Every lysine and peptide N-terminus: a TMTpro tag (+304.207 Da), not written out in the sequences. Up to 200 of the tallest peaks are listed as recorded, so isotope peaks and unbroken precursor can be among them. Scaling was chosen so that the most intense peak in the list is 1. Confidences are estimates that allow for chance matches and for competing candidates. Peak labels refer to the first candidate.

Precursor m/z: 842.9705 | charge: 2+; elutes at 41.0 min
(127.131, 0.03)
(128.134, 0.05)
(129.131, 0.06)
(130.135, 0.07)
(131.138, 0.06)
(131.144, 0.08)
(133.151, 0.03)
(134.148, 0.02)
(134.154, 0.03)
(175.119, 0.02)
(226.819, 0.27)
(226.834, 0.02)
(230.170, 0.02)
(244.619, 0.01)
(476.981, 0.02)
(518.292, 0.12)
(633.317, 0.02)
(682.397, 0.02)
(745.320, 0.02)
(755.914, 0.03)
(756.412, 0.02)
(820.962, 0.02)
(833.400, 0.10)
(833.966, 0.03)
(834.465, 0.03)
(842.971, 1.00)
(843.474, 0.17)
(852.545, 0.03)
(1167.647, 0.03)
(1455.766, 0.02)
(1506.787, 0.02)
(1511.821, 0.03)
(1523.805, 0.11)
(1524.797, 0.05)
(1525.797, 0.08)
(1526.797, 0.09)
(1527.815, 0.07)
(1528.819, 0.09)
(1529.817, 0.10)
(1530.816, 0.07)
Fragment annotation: 127.131: reporter; 128.134: reporter; 129.131: reporter; 130.135: reporter; 131.138: reporter; 131.144: reporter; 133.151: reporter; 134.148: reporter; 134.154: reporter; 175.119: y1; 518.292: y4; 633.317: y5; 755.914: b8++; 756.412: b8++ isotope; 833.400: y7; 833.966: prec-H2O++; 834.465: prec-H2O++ isotope; 842.971: prec++; 843.474: prec++ isotope; 852.545: b2; 1167.647: b5
Peptide: KDAEDTLER 0.98
PTMs: only the fixed ones
Calculated mass: 1683.9289 Da
Share of listed intensity explained: 64%
Cleavages seen: 4 of 8
From protein: LPS biosynthesis protein WbpG (wbpG, Q6MME4)
Protein positions: 263-271

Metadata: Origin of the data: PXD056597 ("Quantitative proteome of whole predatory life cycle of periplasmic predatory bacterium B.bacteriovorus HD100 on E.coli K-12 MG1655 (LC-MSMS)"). The analysed material came from Bdellovibrio bacteriovorus HD100. Proteins were digested with trypsin. Note that the instrument was Orbitrap Fusion Lumos.